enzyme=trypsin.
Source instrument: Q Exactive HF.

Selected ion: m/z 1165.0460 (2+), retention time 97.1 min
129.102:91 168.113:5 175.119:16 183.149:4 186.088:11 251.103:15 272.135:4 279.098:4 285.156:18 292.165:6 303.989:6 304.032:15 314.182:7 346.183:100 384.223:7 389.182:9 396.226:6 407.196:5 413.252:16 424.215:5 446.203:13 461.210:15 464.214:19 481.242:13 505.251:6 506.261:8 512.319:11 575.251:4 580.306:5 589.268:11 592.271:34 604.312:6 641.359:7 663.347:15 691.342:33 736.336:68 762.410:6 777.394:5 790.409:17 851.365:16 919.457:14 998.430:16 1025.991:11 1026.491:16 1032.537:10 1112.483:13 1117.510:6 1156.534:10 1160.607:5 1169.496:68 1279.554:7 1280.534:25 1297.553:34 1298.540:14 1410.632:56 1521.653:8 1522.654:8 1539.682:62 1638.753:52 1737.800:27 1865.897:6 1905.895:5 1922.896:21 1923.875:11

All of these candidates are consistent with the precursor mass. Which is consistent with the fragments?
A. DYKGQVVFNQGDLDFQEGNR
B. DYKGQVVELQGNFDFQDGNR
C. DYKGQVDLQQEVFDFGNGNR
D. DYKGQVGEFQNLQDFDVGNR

DYKGQVVELQGNFDFQDGNR, listed as B. Ion types: b and y; matched: 14 for A, 26 for B, 14 for C and 12 for D.

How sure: 0.99
Fragment annotation: y1 = 175.119, y3 = 346.183, y4 = 461.210, y5 = 589.268, y6 = 736.336, y7 = 851.365, y8 = 998.430, y9 = 1112.483, y10 = 1169.496, y11 = 1297.553, y12 = 1410.632, y13 = 1539.682, y14 = 1638.753, y15 = 1737.800, y16 = 1865.897, y17 = 1922.896, y18²⁺ = 1025.991, b2 = 279.098, b3 = 407.196, b4 = 464.214, b5 = 592.271, b6 = 691.342, b7 = 790.409, b8 = 919.457, b9 = 1032.537, b10 = 1160.607, y2-NH3 = 272.135, y11-H2O = 1279.554, y11-NH3 = 1280.534, y13-H2O = 1521.653, y13-NH3 = 1522.654, b3-H2O = 389.182, b4-H2O = 446.203, b5-NH3 = 575.251, a2 = 251.103, a6 = 663.347, a7 = 762.410, prec-NH3²⁺ = 1156.534, int. GQ = 186.088, int. GQV = 285.156, int. YK = 292.165, int. KGQ = 314.182, int. GQVV = 384.223, int. KGQV = 413.252, y18²⁺ M+1 = 1026.491